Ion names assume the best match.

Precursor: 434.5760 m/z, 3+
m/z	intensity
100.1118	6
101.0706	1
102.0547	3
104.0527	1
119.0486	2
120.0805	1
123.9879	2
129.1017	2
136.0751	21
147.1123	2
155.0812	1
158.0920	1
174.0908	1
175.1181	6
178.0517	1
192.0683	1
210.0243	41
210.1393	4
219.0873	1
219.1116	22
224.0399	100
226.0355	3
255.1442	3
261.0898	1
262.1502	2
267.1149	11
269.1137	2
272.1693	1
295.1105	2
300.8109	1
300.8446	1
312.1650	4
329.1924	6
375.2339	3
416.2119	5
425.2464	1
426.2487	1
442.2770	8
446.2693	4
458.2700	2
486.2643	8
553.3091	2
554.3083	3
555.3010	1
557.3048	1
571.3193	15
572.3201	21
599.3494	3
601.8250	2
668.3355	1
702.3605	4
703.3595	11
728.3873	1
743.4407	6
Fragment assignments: 101.0706 = Q immonium | 102.0547 = E immonium | 120.0805 = b2-NH3(2+) | 158.0920 = y1-NH3 | 175.1181 = y1 | 262.1502 = y2 | 375.2339 = y3 | 446.2693 = y4 | 458.2700 = a4 | 486.2643 = b4 | 555.3010 = b10-H2O(2+) | 557.3048 = y5-NH3 | 599.3494 = b5 | 601.8250 = y10(2+) | 728.3873 = b6
Top hit: VRTEIEQALSR (confidence 0.90)
Bond coverage: 8 of 10; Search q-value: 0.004; Measured neutral mass: 1300.706 Da

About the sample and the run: Enzymatic digestion was performed using trypsin. Which instrument? Q Exactive HF.